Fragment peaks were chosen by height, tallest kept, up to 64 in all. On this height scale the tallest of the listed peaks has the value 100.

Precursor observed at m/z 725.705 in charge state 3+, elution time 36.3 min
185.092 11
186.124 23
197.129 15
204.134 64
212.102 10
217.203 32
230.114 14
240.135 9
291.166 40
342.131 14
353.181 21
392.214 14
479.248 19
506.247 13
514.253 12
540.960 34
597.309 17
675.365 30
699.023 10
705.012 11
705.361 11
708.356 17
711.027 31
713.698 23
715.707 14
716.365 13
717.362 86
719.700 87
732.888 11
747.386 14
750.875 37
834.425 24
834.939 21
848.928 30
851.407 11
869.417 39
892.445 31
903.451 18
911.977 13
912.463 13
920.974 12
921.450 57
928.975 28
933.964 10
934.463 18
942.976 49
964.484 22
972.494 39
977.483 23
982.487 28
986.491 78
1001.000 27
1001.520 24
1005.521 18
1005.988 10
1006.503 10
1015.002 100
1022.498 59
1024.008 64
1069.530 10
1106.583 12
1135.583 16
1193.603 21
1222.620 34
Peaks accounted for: y2 +GK (204.134), y3 +S (291.166), y4 +T (392.214), y5 +S (479.248), y7 +PV (675.365), y10 +SSR (1005.521), y11 +T (1106.583), y12 +S (1193.603), y12++ (597.309), y15++ +GTI (732.888), y18++ +SDR (911.977), b3 +(-17.03)-QLQ (353.181), b8 (869.417), b9 +I (982.487), b10 +S (1069.530), b14++ (750.875), b16++ +PV (848.928), b17++ +S (892.445), b18++ +T (942.976), b19++ +S (986.491), b20++ +G (1015.002), y2-H2O (186.124), y18-NH3++ (903.451), y20-NH3++ (1024.008), b8-H2O (851.407), b9-H2O (964.484), b18-H2O++ (933.964), b18-NH3++ (934.463), b19-H2O++ (977.483), b20-H2O++ (1005.988), b20-NH3++ (1006.503), a2 (197.129), precursor-H2O+++ (719.700)
Possible peptides:
- (-17.03)-QLQSDRGTISTSSRPVSTSGK | 0.99
Mods: cyclisation to pyroglutamate on the N-terminus | Molecular formula: C88H151N29O35 | Monoisotopic mass: 2174.0927 Da | Share of listed intensity explained: 57% | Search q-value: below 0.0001 | Protein match: E3 ubiquitin-protein ligase MYCBP2 (Mycbp2, Q7TPH6) | Residues the ladder does not order: Q1-Q3, S4-R6, G7-T8, S12-R14, P15-V16
Probable co-eluting peptide: QTSLTSSQLTEEK (2+), giving b2 (230.114), y4 (506.247), y6 (747.386), y7 (834.425), y8 (921.450), y9 (1022.498), y10 (1135.583), y11 (1222.620)

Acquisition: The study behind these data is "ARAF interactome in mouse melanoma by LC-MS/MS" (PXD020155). The sample was taken from Mus musculus. Conditions of this sample: strain: NRAS-mutated mouse melanoma cells; material: cultured melanoma cells; medium: HAM F-12 with 10% fetal bovine serum; extract: anti-ARAF immunoprecipitation, on-bead tryptic digest. enzyme=trypsin. Instrument used: Q Exactive HF-X. Fragmentation used: HCD.